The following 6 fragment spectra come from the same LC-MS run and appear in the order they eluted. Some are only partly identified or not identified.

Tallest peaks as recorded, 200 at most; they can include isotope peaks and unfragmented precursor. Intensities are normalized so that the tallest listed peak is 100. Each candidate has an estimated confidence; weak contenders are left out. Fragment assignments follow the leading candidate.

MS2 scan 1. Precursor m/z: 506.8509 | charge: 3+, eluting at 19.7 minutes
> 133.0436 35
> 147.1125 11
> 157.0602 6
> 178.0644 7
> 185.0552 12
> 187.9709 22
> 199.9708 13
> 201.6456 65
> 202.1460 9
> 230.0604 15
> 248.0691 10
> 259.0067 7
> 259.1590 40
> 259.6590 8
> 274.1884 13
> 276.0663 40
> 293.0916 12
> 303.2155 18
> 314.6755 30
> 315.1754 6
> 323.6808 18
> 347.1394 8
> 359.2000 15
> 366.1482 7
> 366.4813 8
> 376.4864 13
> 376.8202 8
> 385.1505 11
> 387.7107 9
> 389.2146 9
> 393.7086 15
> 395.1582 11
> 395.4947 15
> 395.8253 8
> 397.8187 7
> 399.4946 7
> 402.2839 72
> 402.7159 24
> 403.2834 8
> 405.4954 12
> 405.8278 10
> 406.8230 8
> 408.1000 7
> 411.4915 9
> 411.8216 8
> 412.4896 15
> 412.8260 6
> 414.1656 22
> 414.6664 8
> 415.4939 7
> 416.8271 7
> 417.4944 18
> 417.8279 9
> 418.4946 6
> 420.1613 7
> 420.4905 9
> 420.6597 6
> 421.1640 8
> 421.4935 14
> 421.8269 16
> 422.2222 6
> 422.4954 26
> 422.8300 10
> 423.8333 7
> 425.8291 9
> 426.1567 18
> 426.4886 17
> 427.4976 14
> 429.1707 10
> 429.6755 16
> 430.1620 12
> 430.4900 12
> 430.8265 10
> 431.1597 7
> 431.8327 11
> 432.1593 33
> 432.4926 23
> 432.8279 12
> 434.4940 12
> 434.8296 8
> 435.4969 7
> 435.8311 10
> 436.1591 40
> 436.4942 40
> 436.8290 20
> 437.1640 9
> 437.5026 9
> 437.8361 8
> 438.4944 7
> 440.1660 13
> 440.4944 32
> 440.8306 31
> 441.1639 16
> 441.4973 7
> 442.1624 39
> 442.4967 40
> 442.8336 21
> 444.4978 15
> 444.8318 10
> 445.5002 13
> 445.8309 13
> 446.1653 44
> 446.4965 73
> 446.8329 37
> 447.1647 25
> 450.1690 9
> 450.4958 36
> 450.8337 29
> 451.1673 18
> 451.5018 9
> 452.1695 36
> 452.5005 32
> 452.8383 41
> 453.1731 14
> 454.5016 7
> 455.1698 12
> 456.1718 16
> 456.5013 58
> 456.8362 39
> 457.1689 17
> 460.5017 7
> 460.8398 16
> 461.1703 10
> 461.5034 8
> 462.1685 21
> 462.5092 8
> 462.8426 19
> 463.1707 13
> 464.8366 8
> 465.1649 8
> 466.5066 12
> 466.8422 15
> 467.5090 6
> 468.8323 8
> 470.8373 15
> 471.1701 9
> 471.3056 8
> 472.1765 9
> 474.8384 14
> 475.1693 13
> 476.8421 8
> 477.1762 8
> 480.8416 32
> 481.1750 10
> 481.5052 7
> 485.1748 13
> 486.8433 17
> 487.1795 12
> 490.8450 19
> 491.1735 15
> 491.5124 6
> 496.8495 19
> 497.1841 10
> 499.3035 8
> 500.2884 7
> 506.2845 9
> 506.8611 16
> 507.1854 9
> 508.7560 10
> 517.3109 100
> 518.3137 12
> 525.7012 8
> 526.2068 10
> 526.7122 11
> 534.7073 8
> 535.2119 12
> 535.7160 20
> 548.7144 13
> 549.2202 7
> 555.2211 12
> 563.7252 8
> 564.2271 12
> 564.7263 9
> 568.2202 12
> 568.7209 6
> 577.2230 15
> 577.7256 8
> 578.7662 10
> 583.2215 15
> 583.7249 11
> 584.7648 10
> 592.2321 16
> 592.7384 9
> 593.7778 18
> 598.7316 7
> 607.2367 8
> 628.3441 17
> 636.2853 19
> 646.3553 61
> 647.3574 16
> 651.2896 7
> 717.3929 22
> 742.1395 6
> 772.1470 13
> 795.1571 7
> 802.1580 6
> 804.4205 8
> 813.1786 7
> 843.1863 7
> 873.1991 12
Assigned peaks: 147.1125 (y_1) | 303.2155 (y_2) | 402.2839 (y_3) | 201.6456 (y_3(2+)) | 517.3109 (y_4) | 259.1590 (y_4(2+)) | 646.3553 (y_5) | 323.6808 (y_5(2+)) | 717.3929 (y_6) | 359.2000 (y_6(2+)) | 804.4205 (y_7) | 402.7159 (y_7(2+)) | 535.2119 (y_9(2+)) | 276.0663 (b_2) | 802.1580 (b_7) | 873.1991 (b_8) | 499.3035 (y_4-H2O) | 500.2884 (y_4-NH3) | 628.3441 (y_5-H2O) | 314.6755 (y_5-H2O(2+)) | 393.7086 (y_7-H2O(2+)) | 526.2068 (y_9-H2O(2+)) | 133.0436 (a_1) | 248.0691 (a_2) | 202.1460 (y_3(2+) M+1) | 259.6590 (y_4(2+) M+1) | 315.1754 (y_5-H2O(2+) M+1) | 403.2834 (y_3 M+1) | 518.3137 (y_4 M+1) | 526.7122 (y_9-H2O(2+) M+1) | 647.3574 (y_5 M+1)
Assignment: C[+57.0215]DSSPDSAEDVRK + an iron(III) ion in place of three protons (+52.911 Da) (site open) (strong, 90%)
Source protein: Alpha-2-HS-glycoprotein (AHSG, P12763)

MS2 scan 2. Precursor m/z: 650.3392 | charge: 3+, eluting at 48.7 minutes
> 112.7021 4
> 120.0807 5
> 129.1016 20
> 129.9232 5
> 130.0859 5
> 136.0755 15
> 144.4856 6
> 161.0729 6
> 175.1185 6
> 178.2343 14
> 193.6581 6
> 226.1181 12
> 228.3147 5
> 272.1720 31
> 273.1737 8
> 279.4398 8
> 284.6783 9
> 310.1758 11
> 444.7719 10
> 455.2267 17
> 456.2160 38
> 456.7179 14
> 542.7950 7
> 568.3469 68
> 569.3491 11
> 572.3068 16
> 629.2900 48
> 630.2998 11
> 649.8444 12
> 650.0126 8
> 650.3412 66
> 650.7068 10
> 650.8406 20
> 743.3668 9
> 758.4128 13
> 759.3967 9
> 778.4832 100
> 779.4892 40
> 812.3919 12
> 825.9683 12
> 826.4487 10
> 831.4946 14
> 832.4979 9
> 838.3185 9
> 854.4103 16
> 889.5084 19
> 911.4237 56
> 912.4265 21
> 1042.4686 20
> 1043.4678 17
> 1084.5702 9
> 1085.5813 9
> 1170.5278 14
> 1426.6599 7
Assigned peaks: 568.3469 (y_6) | 284.6783 (y_6(2+)) | 778.4832 (y_8) | 629.2900 (b_5) | 854.4103 (b_7) | 911.4237 (b_8) | 456.2160 (b_8(2+)) | 1042.4686 (b_9) | 1170.5278 (b_10) | 129.1016 (y_1-H2O) | 130.0859 (y_1-NH3) | 889.5084 (y_9-NH3) | 226.1181 (internal-PQ) | 456.7179 (b_8(2+) M+1) | 569.3491 (y_6 M+1) | 779.4892 (y_8 M+1) | 912.4265 (b_8 M+1) | 1043.4678 (b_9 M+1)
Assignment: REVEDPQGMQPLPPAGVK picked at isotope +1 (strong, 90%)
Molecular formula: C84H138N24O27S
Calculated monoisotopic mass: 1946.9884 Da
Source protein: Insulin II (Ins2, D3Z596)
Residues the ladder does not order: R1-D5, P6-Q7, P11-L12, P13-K18

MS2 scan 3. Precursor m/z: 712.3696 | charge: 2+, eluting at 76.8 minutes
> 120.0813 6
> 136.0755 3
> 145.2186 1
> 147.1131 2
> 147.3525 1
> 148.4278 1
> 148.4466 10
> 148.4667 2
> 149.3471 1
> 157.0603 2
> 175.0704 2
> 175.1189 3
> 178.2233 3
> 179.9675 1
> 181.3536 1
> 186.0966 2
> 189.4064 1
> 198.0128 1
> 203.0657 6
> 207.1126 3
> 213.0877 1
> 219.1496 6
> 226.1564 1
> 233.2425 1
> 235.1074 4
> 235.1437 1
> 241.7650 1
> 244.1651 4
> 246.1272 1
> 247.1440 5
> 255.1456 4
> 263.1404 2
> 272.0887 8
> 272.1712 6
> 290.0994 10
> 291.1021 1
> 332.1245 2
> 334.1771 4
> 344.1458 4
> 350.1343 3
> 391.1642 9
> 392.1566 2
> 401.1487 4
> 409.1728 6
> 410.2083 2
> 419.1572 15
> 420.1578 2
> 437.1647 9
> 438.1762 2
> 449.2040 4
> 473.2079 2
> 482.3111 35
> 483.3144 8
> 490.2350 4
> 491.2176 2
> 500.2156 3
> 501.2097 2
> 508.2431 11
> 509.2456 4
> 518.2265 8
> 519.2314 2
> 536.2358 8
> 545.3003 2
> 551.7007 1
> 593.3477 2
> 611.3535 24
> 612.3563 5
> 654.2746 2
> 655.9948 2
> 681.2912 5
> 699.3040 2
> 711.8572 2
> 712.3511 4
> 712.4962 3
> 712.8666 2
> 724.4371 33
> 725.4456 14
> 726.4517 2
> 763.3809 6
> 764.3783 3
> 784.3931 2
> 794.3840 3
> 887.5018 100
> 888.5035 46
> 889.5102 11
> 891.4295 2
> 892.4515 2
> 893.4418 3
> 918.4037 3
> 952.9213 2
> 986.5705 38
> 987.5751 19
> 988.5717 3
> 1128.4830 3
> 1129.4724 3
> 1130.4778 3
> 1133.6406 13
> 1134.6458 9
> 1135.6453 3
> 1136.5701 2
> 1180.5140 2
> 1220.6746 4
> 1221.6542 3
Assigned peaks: no ion series assigned
Assignment: no peptide assigned

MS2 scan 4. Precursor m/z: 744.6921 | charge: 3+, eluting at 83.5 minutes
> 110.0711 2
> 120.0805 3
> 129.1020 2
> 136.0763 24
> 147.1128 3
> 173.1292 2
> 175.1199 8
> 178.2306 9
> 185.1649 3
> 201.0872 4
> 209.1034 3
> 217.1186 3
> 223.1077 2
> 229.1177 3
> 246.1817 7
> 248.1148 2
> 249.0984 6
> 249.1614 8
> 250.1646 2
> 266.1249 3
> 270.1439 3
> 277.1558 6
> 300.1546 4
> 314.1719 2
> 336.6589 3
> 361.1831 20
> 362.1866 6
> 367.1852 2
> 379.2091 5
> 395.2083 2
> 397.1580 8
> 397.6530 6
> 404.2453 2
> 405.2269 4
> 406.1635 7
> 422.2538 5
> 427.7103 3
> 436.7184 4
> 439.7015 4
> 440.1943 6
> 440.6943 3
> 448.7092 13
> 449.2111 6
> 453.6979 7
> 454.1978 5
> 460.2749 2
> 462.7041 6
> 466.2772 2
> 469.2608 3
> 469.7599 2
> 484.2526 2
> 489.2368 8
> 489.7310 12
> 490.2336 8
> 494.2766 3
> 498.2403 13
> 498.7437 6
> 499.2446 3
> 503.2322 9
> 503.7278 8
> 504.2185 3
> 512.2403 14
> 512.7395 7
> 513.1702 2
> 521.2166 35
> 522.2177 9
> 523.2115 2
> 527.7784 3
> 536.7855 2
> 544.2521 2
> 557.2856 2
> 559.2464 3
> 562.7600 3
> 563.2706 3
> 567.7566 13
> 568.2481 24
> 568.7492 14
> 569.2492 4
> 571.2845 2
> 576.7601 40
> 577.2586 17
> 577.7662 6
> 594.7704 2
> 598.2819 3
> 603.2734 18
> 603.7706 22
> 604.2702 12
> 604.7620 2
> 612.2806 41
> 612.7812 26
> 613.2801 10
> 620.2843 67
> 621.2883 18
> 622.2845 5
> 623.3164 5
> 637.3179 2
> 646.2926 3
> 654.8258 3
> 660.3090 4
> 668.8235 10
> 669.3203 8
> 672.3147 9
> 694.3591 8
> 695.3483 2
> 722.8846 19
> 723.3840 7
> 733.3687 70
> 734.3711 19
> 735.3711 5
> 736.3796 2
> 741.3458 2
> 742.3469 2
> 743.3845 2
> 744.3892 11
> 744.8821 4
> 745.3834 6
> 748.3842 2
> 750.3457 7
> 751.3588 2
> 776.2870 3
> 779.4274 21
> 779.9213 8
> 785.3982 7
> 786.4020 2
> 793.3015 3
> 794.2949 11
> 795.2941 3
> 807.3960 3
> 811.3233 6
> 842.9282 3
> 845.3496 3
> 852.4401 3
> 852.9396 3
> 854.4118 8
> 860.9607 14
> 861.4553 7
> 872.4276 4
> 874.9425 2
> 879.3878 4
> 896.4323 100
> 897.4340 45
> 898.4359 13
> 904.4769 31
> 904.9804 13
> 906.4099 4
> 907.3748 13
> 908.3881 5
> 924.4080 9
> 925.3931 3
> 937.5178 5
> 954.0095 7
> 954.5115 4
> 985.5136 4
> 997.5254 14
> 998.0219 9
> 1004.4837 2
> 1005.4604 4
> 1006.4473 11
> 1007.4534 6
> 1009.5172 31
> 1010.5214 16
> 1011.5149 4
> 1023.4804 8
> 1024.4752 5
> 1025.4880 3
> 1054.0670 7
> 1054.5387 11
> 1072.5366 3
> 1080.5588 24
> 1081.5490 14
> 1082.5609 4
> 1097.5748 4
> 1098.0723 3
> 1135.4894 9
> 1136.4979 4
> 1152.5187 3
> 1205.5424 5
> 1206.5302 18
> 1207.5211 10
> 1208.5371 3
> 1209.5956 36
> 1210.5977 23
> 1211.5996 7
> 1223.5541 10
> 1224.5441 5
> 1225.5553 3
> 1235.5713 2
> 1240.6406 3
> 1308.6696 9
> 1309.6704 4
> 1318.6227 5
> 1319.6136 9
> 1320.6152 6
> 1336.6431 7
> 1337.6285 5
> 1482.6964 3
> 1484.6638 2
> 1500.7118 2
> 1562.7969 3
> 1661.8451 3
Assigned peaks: 175.1199 (y_1) | 361.1831 (y_3) | 521.2166 (y_4) | 620.2843 (y_5) | 733.3687 (y_6) | 367.1852 (y_6(2+)) | 896.4323 (y_7) | 1009.5172 (y_8) | 1080.5588 (y_9) | 1209.5956 (y_10) | 1308.6696 (y_11) | 266.1249 (b_2) | 379.2091 (b_3) | 811.3233 (b_7) | 406.1635 (b_7(2+)) | 924.4080 (b_8) | 462.7041 (b_8(2+)) | 1023.4804 (b_9) | 512.2403 (b_9(2+)) | 1152.5187 (b_10) | 576.7601 (b_10(2+)) | 1223.5541 (b_11) | 612.2806 (b_11(2+)) | 1336.6431 (b_12) | 668.8235 (b_12(2+)) | 750.3457 (b_13(2+)) | 842.9282 (y_15-H2O(2+)) | 248.1148 (b_2-H2O) | 249.0984 (b_2-NH3) | 793.3015 (b_7-H2O) | 794.2949 (b_7-NH3) | 397.1580 (b_7-H2O(2+)) | 397.6530 (b_7-NH3(2+)) | 907.3748 (b_8-NH3) | 453.6979 (b_8-H2O(2+)) | 1005.4604 (b_9-H2O) | 1006.4473 (b_9-NH3) | 503.2322 (b_9-H2O(2+)) | 503.7278 (b_9-NH3(2+)) | 1135.4894 (b_10-NH3) | 567.7566 (b_10-H2O(2+)) | 568.2481 (b_10-NH3(2+)) | 1205.5424 (b_11-H2O) | 1206.5302 (b_11-NH3) | 603.2734 (b_11-H2O(2+)) | 603.7706 (b_11-NH3(2+)) | 1318.6227 (b_12-H2O) | 1319.6136 (b_12-NH3) | 660.3090 (b_12-NH3(2+)) | 1482.6964 (b_13-NH3) | 741.3458 (b_13-H2O(2+)) | 201.0872 (internal-EA) | 229.1177 (internal-VE) | 249.1614 (internal-LY-CO) | 277.1558 (internal-LY) | 300.1546 (internal-VEA) | 314.1719 (internal-EAL) | 395.2083 (internal-GSHL) | 110.0711 (Imm-H) | 136.0763 (Imm-Y) | 250.1646 (internal-LY-CO M+1) | 362.1866 (y_3 M+1) | 454.1978 (b_8-H2O(2+) M+1) | 512.7395 (b_9(2+) M+1) | 522.2177 (y_4 M+1) | 568.7492 (b_10-NH3(2+) M+1) | 569.2492 (b_10-NH3(2+) M+2) | 577.2586 (b_10(2+) M+1) | 604.2702 (b_11-NH3(2+) M+1) | 612.7812 (b_11(2+) M+1) | 613.2801 (b_11(2+) M+2) | 621.2883 (y_5 M+1) | 669.3203 (b_12(2+) M+1) | 734.3711 (y_6 M+1) | 735.3711 (y_6 M+2) | 736.3796 (y_6 M+3) | 795.2941 (b_7-NH3 M+1) | 897.4340 (y_7 M+1) | 898.4359 (y_7 M+2) | 1007.4534 (b_9-NH3 M+1) | 1010.5214 (y_8 M+1) | 1024.4752 (b_9 M+1) | 1136.4979 (b_10-NH3 M+1) | 1210.5977 (y_10 M+1) | 1211.5996 (y_10 M+2) | 1309.6704 (y_11 M+1) | 1320.6152 (b_12-NH3 M+1)
Assignment: QHLC[+47.9847]GSHLVEALYLVC[+57.0215]GER (strong, 85%)
Molecular formula: C94H150N28O31S2
Calculated monoisotopic mass: 2231.0463 Da
Source protein: Insulin-2 (Ins2, P01326)
Residues the ladder does not order: Q1-H2, C4-H7, G17-E18

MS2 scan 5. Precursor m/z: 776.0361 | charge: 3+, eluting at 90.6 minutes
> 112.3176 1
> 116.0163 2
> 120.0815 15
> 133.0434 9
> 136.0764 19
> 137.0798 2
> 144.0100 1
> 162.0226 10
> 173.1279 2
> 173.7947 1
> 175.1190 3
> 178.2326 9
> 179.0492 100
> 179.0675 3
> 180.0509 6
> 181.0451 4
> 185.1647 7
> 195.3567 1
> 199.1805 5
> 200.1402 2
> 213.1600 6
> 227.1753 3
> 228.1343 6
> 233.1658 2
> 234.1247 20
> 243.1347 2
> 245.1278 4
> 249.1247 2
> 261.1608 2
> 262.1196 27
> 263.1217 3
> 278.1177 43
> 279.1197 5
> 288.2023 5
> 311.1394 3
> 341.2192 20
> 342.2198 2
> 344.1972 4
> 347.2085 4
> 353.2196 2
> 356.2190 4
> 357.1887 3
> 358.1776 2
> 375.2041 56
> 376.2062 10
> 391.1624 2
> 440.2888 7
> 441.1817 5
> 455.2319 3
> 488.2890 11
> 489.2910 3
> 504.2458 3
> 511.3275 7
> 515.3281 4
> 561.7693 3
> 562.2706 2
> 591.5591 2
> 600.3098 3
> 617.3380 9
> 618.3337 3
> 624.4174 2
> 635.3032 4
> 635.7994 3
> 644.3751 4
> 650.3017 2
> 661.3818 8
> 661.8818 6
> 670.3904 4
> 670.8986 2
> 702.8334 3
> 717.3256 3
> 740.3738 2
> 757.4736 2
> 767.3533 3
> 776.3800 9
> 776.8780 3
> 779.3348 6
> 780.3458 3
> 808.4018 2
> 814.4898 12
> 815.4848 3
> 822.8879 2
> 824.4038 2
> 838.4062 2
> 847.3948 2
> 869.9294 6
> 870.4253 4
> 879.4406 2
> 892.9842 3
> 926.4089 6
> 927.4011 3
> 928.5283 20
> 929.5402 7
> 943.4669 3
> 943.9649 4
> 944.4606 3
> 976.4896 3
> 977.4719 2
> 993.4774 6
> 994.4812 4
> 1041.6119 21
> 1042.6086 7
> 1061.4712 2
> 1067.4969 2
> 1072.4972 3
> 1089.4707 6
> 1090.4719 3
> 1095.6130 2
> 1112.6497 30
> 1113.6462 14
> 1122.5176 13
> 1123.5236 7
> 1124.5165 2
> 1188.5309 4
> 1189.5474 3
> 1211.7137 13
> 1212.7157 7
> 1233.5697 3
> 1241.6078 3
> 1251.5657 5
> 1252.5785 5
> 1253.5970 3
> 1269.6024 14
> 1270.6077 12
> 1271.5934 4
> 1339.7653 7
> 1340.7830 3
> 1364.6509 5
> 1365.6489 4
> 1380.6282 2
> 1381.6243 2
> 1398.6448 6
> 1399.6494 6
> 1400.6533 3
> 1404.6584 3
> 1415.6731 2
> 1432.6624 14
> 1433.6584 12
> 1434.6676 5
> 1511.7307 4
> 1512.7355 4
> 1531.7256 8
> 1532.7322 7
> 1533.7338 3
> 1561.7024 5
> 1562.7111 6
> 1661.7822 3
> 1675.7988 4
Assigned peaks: 179.0492 (y_1) | 278.1177 (y_2) | 441.1817 (y_3) | 262.1196 (b_2) | 375.2041 (b_3) | 488.2890 (b_4) | 617.3380 (b_5) | 869.9294 (b_15(2+)) | 943.4669 (b_16(2+)) | 358.1776 (b_3-NH3) | 600.3098 (b_5-NH3) | 234.1247 (a_2) | 347.2085 (a_3) | 199.1805 (internal-LI-CO) | 227.1753 (internal-LI) | 233.1658 (internal-FL-CO) | 243.1347 (internal-IE) | 245.1278 (internal-PF) | 261.1608 (internal-FL) | 311.1394 (internal-FY) | 344.1972 (internal-PFV) | 356.2190 (internal-LIE) | 120.0815 (Imm-F) | 133.0434 (Imm-C(cam)) | 136.0764 (Imm-Y) | 137.0798 (Imm-Y M+1) | 180.0509 (y_1 M+1) | 263.1217 (b_2 M+1) | 279.1197 (y_2 M+1) | 376.2062 (b_3 M+1) | 489.2910 (b_4 M+1) | 870.4253 (b_15(2+) M+1) | 943.9649 (b_16(2+) M+1) | 944.4606 (b_16(2+) M+2)
Assignment: NFLIEPFVPHSQAEEFYVC[+57.0215] (strong, 90%)
Molecular formula: C109H152N24O31S
Calculated monoisotopic mass: 2325.0776 Da
Source protein: ATP-citrate synthase (Acly, Q91V92)
Residues the ladder does not order: N1-F2, P6-E15

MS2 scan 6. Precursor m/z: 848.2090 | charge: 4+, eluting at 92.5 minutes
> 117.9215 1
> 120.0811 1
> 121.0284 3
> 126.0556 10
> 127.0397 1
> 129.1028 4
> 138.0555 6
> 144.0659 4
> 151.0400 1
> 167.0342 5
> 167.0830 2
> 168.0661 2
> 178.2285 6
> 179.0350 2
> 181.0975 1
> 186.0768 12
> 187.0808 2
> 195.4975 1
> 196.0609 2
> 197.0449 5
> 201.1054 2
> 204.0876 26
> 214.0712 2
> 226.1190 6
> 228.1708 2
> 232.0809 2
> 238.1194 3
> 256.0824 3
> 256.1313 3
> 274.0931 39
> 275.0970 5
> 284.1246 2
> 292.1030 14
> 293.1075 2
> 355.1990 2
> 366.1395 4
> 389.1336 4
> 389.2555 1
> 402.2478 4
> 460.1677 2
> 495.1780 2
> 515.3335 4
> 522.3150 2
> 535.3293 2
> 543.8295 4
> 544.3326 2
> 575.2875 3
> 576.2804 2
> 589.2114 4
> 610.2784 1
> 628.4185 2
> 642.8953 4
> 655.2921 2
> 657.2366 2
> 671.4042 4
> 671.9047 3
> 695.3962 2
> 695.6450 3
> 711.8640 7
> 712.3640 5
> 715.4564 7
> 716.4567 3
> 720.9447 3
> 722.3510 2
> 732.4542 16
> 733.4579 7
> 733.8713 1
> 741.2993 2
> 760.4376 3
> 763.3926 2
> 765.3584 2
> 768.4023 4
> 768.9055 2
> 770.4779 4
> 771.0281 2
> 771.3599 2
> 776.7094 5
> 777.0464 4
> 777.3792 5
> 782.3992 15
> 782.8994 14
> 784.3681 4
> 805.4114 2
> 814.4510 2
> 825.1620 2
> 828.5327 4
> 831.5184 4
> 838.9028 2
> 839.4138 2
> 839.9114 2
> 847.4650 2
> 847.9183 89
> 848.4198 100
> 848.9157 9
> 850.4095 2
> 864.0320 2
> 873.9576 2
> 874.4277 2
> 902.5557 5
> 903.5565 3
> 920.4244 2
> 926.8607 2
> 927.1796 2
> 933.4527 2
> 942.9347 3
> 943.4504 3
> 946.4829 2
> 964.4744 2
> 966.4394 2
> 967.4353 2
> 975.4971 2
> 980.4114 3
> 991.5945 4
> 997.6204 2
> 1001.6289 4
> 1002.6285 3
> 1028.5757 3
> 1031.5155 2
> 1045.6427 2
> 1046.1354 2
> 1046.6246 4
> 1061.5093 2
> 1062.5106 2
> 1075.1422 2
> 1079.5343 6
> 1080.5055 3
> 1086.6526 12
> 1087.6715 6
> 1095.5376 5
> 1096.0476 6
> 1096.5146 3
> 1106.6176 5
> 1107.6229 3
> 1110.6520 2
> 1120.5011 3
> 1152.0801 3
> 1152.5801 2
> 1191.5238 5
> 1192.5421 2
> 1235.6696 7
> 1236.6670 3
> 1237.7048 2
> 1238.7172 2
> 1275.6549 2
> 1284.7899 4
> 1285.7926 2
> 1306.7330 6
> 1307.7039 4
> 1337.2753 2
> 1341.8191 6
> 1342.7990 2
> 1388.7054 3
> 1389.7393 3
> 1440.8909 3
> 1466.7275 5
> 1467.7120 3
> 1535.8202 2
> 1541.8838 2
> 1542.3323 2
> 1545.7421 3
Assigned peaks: 389.2555 (y_3) | 1086.6526 (y_10) | 543.8295 (y_10(2+)) | 711.8640 (b_12(2+)) | 1535.8202 (b_13) | 768.4023 (b_13(2+)) | 1095.5376 (b_19(2+)) | 1152.0801 (b_20(2+)) | 1542.3323 (b_28-H2O(2+)) | 544.3326 (y_10(2+) M+1) | 712.3640 (b_12(2+) M+1) | 768.9055 (b_13(2+) M+1) | 1096.0476 (b_19(2+) M+1) | 1152.5801 (b_20(2+) M+1)
Assignment: RQLHTTWEEGLALPLGEEELPTATLTLTLR picked at isotope +1 (very weak, 25%)

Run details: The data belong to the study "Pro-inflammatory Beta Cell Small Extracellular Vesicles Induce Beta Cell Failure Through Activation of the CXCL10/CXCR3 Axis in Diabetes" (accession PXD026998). Derived from Mus musculus. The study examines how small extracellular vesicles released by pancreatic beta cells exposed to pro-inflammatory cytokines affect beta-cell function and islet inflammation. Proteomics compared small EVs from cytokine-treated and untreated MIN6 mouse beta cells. Digestion of the proteins employed trypsin. Spectra were acquired by HCD fragmentation; the instrument was Orbitrap Fusion Lumos.